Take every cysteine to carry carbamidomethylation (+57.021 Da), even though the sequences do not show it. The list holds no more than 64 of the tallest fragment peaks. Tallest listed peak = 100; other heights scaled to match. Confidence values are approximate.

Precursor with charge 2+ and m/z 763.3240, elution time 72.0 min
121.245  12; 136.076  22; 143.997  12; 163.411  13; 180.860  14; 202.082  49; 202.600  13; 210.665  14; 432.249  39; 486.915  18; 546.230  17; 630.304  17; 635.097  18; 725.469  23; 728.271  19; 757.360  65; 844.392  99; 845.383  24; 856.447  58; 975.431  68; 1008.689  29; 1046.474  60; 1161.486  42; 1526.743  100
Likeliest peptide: SNYDAMSGQYYAR [99%]
Modifications: none | Calculated mass: 1524.6303 Da | Precursor mass error: +2.0 ppm
Identified fragments: 136.076 is Imm-Y, 202.082 is b2, 757.360 is y6, 844.392 is y7, 975.431 is y8, 1046.474 is y9, 1161.486 is y10

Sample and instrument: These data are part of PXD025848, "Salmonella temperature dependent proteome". Species: Salmonella enterica subsp. enterica serovar Typhimurium str. 14028S. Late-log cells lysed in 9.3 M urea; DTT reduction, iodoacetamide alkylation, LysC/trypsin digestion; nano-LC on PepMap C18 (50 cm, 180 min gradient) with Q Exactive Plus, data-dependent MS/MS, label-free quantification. Recorded for this sample: strain: 14028s (NCTC 12023); genotype: wild type; material: whole cell lysate; treatment: growth temperature 20 °C; medium: LB medium. For digestion, trypsin was used.